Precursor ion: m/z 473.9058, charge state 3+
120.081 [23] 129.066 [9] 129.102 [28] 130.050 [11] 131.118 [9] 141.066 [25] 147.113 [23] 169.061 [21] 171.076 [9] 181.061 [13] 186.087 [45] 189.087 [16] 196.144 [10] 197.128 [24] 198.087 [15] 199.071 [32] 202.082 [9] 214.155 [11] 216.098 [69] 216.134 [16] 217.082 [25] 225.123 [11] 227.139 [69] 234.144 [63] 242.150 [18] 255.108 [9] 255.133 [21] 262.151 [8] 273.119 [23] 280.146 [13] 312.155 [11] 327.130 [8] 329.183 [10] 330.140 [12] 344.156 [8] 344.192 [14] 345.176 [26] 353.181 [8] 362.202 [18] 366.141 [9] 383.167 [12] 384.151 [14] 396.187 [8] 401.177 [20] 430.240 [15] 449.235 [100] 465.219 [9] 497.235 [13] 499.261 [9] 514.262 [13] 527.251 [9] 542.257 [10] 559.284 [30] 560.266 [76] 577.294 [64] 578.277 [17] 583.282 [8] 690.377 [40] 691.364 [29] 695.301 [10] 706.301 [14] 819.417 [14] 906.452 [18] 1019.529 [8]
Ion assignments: 147.113 [y1+] | 234.144 [y2+] | 362.202 [y3+] | 449.235 [y4+] | 225.123 [y4++] | 577.294 [y5+] | 690.377 [y6+] | 819.417 [y7+] | 906.452 [y8+] | 1019.529 [y9+] | 186.087 [b2+] | 273.119 [b3+] | 401.177 [b4+] | 514.262 [b5+] | 129.102 [y1-H2O+] | 216.134 [y2-H2O+] | 344.192 [y3-H2O+] | 345.176 [y3-NH3+] | 559.284 [y5-H2O+] | 560.266 [y5-NH3+] | 280.146 [y5-H2O++] | 169.061 [b2-NH3+] | 255.108 [b3-H2O+] | 383.167 [b4-H2O+] | 384.151 [b4-NH3+] | 497.235 [b5-NH3+] | 583.282 [b6-H2O+] | 189.087 [internal-SE-CO] | 198.087 [internal-SQ-H2O] | 199.071 [internal-SE-H2O] | 202.082 [internal-NS] | 214.155 [internal-QL-CO] | 216.098 [internal-SQ] | 217.082 [internal-SE] | 242.150 [internal-QL] | 329.183 [internal-SQL] | 330.140 [internal-NSQ] | 344.156 [internal-QSQ]
Top hit: ANSQLSELQSQSK
Estimated probability: 99%
Calculated mass: 1418.7001 Da
Share of listed intensity explained: 71%
Cleavages seen: 11 of 12

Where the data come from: The sample is from Marchantia polymorpha. Enzyme: trypsin. Acquired on Orbitrap Exploris 480 with HCD.